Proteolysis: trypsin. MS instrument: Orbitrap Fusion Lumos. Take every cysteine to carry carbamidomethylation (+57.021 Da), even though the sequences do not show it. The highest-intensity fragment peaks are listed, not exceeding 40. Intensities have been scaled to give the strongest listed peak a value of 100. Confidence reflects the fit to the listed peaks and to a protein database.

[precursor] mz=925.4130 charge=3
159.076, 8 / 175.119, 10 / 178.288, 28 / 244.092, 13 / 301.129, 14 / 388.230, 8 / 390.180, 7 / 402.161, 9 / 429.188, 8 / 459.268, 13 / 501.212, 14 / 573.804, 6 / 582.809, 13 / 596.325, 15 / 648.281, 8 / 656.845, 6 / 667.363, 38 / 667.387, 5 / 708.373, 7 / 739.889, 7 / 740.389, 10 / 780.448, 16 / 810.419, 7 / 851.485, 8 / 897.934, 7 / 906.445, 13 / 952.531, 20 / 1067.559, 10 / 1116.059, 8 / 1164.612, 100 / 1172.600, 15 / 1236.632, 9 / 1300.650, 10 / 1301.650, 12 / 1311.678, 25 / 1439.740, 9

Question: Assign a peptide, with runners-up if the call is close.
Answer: SAQDSAENCPSGMQFPDTAIAHANVR (0.99)

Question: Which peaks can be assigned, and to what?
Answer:
* 1164.612 = y11
* 667.363 = y6
* 1311.678 = y12
* 952.531 = y9
* 780.448 = y7
* 596.325 = y5
* 501.212 = PSGMQ internal
* 459.268 = y4
* 906.445 = y17^2
* 582.809 = y11^2
* 244.092 = QD internal
* 1067.559 = y10
* 175.119 = y1
* 1439.740 = y13
* 402.161 = b4
* 159.076 = b2
* 851.485 = y8
* 648.281 = PSGMQF internal
* 388.230 = y3
* 897.934 = y17-17^2
* 573.804 = y11-18^2

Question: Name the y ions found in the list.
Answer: y1, y3, y4, y5, y6, y7, y8, y9, y10, y11, y12, y13 and y17.